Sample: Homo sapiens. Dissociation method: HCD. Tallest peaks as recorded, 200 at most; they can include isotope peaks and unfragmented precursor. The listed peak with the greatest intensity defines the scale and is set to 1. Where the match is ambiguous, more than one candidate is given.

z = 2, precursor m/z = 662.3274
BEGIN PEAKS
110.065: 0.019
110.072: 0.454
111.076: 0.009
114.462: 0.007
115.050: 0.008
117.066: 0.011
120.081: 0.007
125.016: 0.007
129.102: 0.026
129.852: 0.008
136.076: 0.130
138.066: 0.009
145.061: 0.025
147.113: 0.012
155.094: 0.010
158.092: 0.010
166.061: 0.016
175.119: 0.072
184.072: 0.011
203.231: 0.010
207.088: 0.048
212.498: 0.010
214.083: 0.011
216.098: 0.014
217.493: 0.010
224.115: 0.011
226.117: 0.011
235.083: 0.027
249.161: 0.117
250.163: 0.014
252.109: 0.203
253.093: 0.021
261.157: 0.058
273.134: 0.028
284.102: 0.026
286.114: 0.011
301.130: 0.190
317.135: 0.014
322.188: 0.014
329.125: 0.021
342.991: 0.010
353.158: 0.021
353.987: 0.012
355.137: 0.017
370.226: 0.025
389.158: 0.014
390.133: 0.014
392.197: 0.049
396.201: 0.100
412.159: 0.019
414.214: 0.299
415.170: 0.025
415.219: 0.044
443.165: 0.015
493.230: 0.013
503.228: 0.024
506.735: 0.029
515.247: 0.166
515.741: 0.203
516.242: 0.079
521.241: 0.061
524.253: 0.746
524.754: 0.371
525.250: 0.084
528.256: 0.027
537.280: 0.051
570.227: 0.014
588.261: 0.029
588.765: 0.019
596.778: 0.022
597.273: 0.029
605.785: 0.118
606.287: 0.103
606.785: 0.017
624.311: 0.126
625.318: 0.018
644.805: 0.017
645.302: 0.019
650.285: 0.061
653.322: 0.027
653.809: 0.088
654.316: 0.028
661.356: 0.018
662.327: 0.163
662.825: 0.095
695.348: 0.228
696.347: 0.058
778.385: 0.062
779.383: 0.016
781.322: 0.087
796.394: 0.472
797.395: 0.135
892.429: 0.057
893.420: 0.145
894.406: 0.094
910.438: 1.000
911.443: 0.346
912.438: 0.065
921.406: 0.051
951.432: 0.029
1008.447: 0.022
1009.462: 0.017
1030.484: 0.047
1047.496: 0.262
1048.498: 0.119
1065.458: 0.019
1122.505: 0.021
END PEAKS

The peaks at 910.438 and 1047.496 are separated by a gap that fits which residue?
They sit 137.058 apart, and that matches histidine (H) (residue mass 137.059).

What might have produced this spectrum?
IYHNTASNTFR (confidence 99%)

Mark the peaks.
imm. H (110.072) | imm. H isotope (111.076) | imm. F (120.081) | imm. Y (136.076) | y1-NH3 (158.092) | y1 (175.119) | internal NT (216.098) | internal HN-CO (224.115) | a2 (249.161) | a2 isotope (250.163) | internal HN (252.109) | internal YH-CO (273.134) | internal YH (301.130) | y2 (322.188) | internal HNT (353.158) | b3-H2O (396.201) | b3 (414.214) | internal YHN (415.170) | b3 isotope (415.219) | y9-H2O^2+ (515.247) | y9-NH3^2+ (515.741) | y9-NH3^2+ isotope (516.242) | y9^2+ (524.253) | y9^2+ isotope (524.754) | b4 (528.256) | y4 (537.280) | y10-H2O^2+ (596.778) | y10-NH3^2+ (597.273) | y10^2+ (605.785) | y10^2+ isotope (606.287) | y10^2+ 2nd isotope (606.785) | y5 (624.311) | y5 isotope (625.318) | prec-H2O^2+ (653.322) | prec-NH3^2+ (653.809) | prec-NH3^2+ isotope (654.316) | prec^2+ (662.327) | prec^2+ isotope (662.825) | y6 (695.348) | y6 isotope (696.347) | y7-H2O (778.385) | y7-H2O isotope (779.383) | y7 (796.394) | y7 isotope (797.395) | y8-H2O (892.429) | y8-NH3 (893.420) | y8 (910.438) | y8 isotope (911.443) | y9 (1047.496) | y9 isotope (1048.498)
Further peaks fit a co-eluting peptide: SGGGGGGLMEEMNK [z=2] - b2 (145.061) | y1 (147.113) | y2 (261.157) | y3 (392.197) | y4 (521.241) | y5 (650.285) | y6 (781.322) | y7 (894.406) | y8 (951.432) | y9 (1008.447)